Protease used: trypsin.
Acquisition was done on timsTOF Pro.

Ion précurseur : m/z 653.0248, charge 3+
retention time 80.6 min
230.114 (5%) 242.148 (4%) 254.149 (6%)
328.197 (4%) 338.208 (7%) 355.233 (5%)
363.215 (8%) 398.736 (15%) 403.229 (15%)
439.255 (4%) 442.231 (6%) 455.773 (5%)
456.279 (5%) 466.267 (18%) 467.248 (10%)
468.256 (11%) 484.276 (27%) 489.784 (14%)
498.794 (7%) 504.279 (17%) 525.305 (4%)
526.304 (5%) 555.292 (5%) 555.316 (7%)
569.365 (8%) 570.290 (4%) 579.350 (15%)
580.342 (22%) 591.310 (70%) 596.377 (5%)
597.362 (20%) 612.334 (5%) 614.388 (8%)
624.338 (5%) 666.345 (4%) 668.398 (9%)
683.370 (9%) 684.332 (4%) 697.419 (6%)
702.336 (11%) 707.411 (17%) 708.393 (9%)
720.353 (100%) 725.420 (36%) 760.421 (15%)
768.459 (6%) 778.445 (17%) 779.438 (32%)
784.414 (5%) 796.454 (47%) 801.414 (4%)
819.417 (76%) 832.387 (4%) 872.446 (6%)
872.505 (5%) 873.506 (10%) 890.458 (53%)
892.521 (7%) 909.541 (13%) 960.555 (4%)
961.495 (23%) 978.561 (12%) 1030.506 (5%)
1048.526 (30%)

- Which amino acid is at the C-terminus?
  Residue: lysine (K).

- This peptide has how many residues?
  19 residues in total.

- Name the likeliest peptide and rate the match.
  * QLLELQALSAAVESTGQAK	0.99

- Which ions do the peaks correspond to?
  230.11 is internal SAA, 242.15 is b2, 328.20 is y3-H2O, 338.21 is b3-NH3, 355.23 is b3, 403.23 is y4, 442.23 is internal ELQA, 456.28 is a4, 466.27 is b4-H2O, 467.25 is b4-NH3, 484.28 is b4, 504.28 is y5, 569.37 is a5, 579.35 is b5-H2O, 591.31 is y6, 597.36 is b5, 702.34 is y7-H2O, 707.41 is b6-H2O, 708.39 is b6-NH3, 720.35 is y7, 725.42 is b6, 768.46 is a7, 778.45 is b7-H2O, 779.44 is b7-NH3, 796.45 is b7, 801.41 is y8-H2O, 819.42 is y8, 872.45 is y9-H2O, 890.46 is y9, 892.52 is b8-NH3, 909.54 is b8, 961.50 is y10, 978.56 is b9-H2O, 1030.51 is y11-H2O, 1048.53 is y11

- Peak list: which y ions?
  y4, y5, y6, y7, y8, y9, y10 and y11.

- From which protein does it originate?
  Major vault protein (XAT740_LOCUS53056, A0A816DVU4, Adineta ricciae), residues 717 to 735 (shared; other genes: 2).